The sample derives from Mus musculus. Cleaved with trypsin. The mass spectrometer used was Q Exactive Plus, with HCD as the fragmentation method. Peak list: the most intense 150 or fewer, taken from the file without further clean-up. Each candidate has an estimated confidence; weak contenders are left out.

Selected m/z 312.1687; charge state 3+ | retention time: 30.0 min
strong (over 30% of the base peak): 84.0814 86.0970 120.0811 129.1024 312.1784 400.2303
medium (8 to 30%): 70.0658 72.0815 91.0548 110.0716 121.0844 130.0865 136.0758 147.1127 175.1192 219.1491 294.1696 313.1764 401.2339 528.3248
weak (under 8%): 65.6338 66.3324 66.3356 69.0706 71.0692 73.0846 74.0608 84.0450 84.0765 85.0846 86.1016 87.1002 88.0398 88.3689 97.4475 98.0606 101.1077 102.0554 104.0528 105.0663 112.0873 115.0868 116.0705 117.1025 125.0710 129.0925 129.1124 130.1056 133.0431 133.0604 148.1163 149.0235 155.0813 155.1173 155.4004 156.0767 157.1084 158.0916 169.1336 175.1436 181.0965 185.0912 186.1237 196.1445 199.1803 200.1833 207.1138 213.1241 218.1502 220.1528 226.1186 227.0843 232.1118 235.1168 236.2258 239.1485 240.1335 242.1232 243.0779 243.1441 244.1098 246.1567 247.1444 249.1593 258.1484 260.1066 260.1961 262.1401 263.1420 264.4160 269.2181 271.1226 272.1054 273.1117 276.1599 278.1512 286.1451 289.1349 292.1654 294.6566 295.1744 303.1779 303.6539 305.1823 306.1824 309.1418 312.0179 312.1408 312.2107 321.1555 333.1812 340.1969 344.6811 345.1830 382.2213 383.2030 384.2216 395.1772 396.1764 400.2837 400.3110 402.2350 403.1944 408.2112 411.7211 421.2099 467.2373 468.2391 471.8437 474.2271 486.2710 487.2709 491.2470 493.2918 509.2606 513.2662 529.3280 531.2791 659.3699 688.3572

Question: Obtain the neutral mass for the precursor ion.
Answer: From (m/z − 1.00728) × 3 we get 933.484 Da.

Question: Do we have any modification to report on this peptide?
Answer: Yes, namely carbamidomethylation on C3.

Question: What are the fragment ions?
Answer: 120.0811 -> imm(F) | 400.2303 -> y4 | 84.0814 -> imm(K-NH3) | 72.0815 -> imm(V) | 70.0658 -> imm(P) | 175.1192 -> y1 | 219.1491 -> a2 | 401.2339 -> y4 M+1 | 528.3248 -> y5 | 121.0844 -> imm(F) M+1 | 344.6811 -> y6^2+ | 133.0431 -> imm(C(cam)) | 260.1066 -> VC[Carbamidomethyl] internal | 289.1349 -> C[Carbamidomethyl]K internal | 303.1779 -> y3 | 383.2030 -> y4-NH3 | 688.3572 -> y6 | 157.1084 -> y1-H2O | 112.0873 -> imm(R-NH3) | 232.1118 -> VC[Carbamidomethyl]-CO internal | 529.3280 -> y5 M+1 | 129.1124 -> imm(R) | 155.0813 -> PG internal | 226.1186 -> PGA internal | 85.0846 -> imm(K-NH3) M+1 | 158.0916 -> y1-NH3 | 246.1567 -> y2 | 220.1528 -> a2 M+1 | 345.1830 -> y6^2+ M+1 | 247.1444 -> b2 | 73.0846 -> imm(V) M+1 | 101.1077 -> imm(K) | 71.0692 -> imm(P) M+1 | 382.2213 -> y4-H2O

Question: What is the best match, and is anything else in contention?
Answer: FVC[Carbamidomethyl]KPGAR
Confidence in the match: 99%

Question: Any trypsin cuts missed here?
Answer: No missed cleavages.

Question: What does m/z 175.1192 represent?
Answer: What appears at m/z 175.1192 is y1, namely the last residue (R), charge 1+.

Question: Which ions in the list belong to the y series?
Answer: y1, y2, y3, y4, y5 and y6.

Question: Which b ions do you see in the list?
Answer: b2.